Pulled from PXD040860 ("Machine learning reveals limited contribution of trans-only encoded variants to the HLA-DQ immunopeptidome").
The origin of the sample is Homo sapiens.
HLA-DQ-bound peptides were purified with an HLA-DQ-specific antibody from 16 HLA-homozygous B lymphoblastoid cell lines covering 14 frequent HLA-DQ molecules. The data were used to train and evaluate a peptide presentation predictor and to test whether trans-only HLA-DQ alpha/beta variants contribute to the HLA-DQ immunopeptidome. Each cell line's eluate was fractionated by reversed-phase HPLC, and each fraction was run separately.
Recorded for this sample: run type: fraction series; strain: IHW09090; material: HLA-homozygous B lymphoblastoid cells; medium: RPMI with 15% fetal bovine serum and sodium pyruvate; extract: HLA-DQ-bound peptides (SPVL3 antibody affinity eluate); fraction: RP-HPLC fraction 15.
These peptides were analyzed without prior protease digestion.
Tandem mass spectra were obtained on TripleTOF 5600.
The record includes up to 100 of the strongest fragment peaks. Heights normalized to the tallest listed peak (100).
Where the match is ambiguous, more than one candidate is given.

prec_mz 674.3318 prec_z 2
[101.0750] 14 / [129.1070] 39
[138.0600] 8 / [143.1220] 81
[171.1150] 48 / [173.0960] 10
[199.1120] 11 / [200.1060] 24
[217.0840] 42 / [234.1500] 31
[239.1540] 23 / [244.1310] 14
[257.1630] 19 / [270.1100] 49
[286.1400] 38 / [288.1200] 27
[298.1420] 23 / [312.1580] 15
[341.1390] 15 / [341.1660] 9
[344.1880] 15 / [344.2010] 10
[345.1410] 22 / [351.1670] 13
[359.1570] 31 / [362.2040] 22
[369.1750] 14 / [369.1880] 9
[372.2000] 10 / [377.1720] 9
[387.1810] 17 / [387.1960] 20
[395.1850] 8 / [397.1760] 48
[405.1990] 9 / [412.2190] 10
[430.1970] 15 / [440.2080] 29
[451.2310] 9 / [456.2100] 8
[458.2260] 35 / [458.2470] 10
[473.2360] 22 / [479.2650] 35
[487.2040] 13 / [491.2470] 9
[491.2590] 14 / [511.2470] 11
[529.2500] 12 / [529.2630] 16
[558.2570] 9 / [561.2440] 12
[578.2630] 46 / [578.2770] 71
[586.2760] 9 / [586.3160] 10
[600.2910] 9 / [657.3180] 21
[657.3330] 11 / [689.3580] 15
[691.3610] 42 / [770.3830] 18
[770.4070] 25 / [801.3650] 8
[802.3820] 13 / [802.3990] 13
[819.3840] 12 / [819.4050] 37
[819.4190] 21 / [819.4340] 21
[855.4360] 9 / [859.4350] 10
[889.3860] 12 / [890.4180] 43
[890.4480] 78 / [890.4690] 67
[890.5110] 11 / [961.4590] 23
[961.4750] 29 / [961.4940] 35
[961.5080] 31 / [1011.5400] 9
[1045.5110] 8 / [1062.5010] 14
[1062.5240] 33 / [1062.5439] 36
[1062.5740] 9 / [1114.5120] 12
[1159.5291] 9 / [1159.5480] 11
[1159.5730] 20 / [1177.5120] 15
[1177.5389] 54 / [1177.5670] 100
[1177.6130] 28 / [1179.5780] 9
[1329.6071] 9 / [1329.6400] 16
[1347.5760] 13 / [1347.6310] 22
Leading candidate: AVDTAAQISEQKS
Match probability: 0.90
PTMs: none | Molecular formula: C55H94N16O23 | Calculated monoisotopic mass: 1346.6678 Da | Error: -13.9 ppm | Share of listed intensity explained: 40% | Backbone bonds with an ion: 9 of 12 | Precursor neutral mass: 1346.649 Da | Stretches of unproven order: A1-V2, Q11-S13
Peak assignments: y11 = 1177.5670, y8 = 890.4480, y5 = 578.2770, int. DTA-H2O = 270.1100, b2 = 171.1150, y6 = 691.3610, b3 = 286.1400, y10 = 1062.5439, b5 = 458.2260, y9 = 961.4940, int. DTAA = 359.1570, b5-H2O = 440.2080, int. DTA = 288.1200, b8 = 770.4070, y3 = 362.2040, y4-H2O = 473.2360, int. SEQ = 345.1410, y7 = 819.4190, b7 = 657.3180, b4 = 387.1810, b6 = 529.2630, y3-H2O = 344.1880, b4-H2O = 369.1750, int. TAA = 244.1310, y7-NH3 = 802.3990, y5-NH3 = 561.2440, b6-H2O = 511.2470, y11-H2O = 1159.5480, y4 = 491.2470, y10-NH3 = 1045.5110